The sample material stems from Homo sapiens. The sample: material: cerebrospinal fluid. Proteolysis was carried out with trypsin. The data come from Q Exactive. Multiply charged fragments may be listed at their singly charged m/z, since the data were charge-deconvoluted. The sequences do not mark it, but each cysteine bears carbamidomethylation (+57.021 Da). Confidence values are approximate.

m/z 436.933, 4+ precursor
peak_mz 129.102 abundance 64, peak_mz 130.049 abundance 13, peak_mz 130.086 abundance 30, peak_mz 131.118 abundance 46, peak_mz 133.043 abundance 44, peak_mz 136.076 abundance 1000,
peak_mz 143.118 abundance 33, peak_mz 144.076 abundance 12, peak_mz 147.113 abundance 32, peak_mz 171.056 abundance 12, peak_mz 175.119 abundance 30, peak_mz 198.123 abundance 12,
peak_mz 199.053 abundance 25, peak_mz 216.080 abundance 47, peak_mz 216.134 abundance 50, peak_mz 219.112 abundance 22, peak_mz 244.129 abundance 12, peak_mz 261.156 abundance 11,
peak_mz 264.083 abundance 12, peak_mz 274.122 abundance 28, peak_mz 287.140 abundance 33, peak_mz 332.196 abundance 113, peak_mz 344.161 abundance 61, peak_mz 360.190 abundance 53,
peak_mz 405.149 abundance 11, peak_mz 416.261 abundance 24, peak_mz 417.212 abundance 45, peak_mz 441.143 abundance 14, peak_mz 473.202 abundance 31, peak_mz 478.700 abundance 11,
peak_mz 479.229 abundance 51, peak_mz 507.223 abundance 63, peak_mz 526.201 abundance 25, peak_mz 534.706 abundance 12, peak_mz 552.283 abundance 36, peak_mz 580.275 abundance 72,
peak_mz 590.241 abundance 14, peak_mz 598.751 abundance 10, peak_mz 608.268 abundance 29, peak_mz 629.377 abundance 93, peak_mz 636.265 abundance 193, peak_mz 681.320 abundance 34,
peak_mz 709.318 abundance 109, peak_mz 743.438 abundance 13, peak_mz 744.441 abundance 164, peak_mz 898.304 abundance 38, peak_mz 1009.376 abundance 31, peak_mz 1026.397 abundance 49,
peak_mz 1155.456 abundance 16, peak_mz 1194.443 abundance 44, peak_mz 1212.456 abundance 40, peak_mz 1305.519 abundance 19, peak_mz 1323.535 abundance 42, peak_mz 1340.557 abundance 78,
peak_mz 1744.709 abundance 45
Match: LCMGSGLNLCEPNNK with a calcium ion in place of two protons (+37.947 Da) (unlocalised), uncertain, 40%
Peak assignments: 129.102 -> y1-H2O | 130.086 -> y1-NH3 | 133.043 -> imm. C(cam) | 147.113 -> y1 | 244.129 -> y2-NH3 | 261.156 -> y2 | 274.122 -> b2 | 590.241 -> y10-NH3++ | 598.751 -> y10++ | 1009.376 -> y8-NH3 | 1026.397 -> y8 | 1323.535 -> y12-NH3 | 1340.557 -> y12 | 1744.709 -> p